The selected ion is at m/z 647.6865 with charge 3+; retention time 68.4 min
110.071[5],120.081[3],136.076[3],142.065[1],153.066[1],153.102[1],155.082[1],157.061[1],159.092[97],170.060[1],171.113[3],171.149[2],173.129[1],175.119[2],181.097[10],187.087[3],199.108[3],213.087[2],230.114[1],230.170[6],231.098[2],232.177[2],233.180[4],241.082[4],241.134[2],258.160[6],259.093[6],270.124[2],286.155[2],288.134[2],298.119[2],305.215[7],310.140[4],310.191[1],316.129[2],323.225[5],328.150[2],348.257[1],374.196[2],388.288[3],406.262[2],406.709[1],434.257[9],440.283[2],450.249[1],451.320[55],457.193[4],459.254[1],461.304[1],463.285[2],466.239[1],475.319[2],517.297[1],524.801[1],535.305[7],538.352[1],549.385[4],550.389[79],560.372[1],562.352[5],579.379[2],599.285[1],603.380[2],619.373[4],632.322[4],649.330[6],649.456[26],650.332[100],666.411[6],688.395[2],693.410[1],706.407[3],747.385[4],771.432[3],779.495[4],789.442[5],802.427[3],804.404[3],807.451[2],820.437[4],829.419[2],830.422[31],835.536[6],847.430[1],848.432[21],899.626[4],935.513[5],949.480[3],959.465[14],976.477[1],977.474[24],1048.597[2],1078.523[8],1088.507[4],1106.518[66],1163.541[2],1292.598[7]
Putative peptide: (tmtpro)-ETDPTEEWVVK(tmtpro) [very high, 99%]
Molecular formula: C75[13C]14H139N15[15N]4O28; Precursor mass error: -0.6 ppm; Intensity explained: 82%; Source protein: Reticulon-3 (Rtn3, Q6RJR6); Observed mass: 1940.038 Da
Annotated peaks: [(159.092, "Imm-W"), (171.113, "internal PT-CO"), (181.097, "internal PT-H2O"), (199.108, "internal PT"), (213.087, "internal DP"), (231.098, "internal TE"), (241.082, "internal EE-H2O"), (258.160, "internal WV-CO"), (259.093, "internal EE"), (286.155, "internal WV"), (288.134, "internal EW-CO"), (298.119, "internal EW-H2O"), (305.215, "intact tag"), (310.140, "internal PTE-H2O"), (316.129, "internal EW"), (328.150, "internal PTE"), (406.262, "a1+"), (434.257, "b1+"), (451.320, "y1+"), (457.193, "internal PTEE"), (517.297, "b2-H2O+"), (535.305, "b2+"), (550.389, "y2+"), (632.322, "b3-H2O+"), (649.456, "y3+"), (650.332, "b3+"), (747.385, "b4+"), (820.437, "a5+"), (830.422, "b5-H2O+"), (835.536, "y4+"), (848.432, "b5+"), (949.480, "a6+"), (959.465, "b6-H2O+"), (977.474, "b6+"), (1078.523, "a7+"), (1088.507, "b7-H2O+"), (1106.518, "b7+"), (1292.598, "b8+")]

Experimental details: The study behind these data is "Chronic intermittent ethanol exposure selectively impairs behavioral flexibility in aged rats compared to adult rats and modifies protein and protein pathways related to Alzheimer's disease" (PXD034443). Organism(s): Rattus norvegicus. Recorded for this sample: material: hippocampus; time: aged (70 weeks old at start); tmt mix: ethanol gavage and water gavage rats; fraction: 15. enzyme=trypsin. MS/MS acquired on Q Exactive HF.